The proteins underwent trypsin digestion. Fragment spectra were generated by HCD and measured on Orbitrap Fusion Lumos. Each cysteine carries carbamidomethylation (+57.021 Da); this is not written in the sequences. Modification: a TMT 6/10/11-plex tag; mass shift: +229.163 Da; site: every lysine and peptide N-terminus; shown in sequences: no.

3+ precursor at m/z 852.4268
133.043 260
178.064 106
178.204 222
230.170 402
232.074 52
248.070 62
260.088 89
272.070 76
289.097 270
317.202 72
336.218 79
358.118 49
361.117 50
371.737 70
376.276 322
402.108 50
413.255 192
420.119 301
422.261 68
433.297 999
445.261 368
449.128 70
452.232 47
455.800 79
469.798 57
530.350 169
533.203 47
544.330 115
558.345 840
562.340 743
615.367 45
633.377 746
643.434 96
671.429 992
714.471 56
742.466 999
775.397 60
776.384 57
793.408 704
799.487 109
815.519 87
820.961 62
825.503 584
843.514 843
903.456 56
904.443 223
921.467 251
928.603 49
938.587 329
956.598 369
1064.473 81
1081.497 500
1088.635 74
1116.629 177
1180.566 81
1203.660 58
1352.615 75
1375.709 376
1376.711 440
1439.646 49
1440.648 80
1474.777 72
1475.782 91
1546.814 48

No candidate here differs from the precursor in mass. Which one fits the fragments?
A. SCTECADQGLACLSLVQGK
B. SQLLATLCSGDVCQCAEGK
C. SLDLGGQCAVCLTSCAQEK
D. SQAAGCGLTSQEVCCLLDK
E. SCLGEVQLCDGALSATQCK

B: SQLLATLCSGDVCQCAEGK.

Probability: 99%
Peaks accounted for: 376.276 y1 | 433.297 y2 | 562.340 y3 | 633.377 y4 | 793.408 y5 | 921.467 y6 | 1081.497 y7 | 1180.566 y8 | 1352.615 y10 | 1439.646 y11 | 317.202 b1 | 445.261 b2 | 558.345 b3 | 671.429 b4 | 742.466 b5 | 843.514 b6 | 956.598 b7 | 1116.629 b8 | 1203.660 b9 | 1375.709 b11 | 1474.777 b12 | 544.330 y3-H2O | 615.367 y4-H2O | 775.397 y5-H2O | 776.384 y5-NH3 | 903.456 y6-H2O | 904.443 y6-NH3 | 452.232 y6-H2O^2+ | 1064.473 y7-NH3 | 825.503 b6-H2O | 938.587 b7-H2O | 530.350 a3 | 643.434 a4 | 714.471 a5 | 815.519 a6 | 928.603 a7 | 1088.635 a8 | 232.074 CA internal | 248.070 CS internal | 260.088 SGD internal | 289.097 CQ internal | 361.117 CAE internal | 420.119 CSGD internal | 449.128 CQC internal | 133.043 C(cam) immonium | 230.170 whole tag | 1376.711 b11 13C | 1440.648 y11 13C | 1475.782 b12 13C